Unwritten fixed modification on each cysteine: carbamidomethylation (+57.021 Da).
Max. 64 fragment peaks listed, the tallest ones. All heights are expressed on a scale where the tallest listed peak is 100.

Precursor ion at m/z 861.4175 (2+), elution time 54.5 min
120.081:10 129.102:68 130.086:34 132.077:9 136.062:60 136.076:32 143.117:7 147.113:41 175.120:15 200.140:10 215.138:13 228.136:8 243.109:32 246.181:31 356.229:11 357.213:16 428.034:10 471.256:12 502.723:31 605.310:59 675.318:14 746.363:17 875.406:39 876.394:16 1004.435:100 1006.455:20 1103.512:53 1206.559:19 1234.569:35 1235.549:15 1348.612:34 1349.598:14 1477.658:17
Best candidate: RQENFAEEVMNQVK
Match probability: 0.99
Modifications: none | Elemental formula: C72H116N22O25S | Monoisotopic mass: 1720.8203 Da | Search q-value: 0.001
Explained peaks:
120.081,imm F
129.102,y1-H2O
130.086,y1-NH3
147.113,y1
200.140,int(QV-CO)
228.136,int(QV)
243.109,int(NQ)
246.181,y2
356.229,y3-H2O
357.213,y3-NH3
471.256,y4-NH3
502.723,b8²⁺
675.318,b5
746.363,b6
875.406,b7
1004.435,b8
1103.512,b9
1206.559,a10
1234.569,b10
1348.612,b11

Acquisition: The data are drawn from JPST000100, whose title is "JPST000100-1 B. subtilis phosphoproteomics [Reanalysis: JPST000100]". Source organism: Bacillus subtilis. Recorded for this sample: extract: phosphopeptide enrichment. Digested with trypsin. Spectra were acquired on TripleTOF 5600.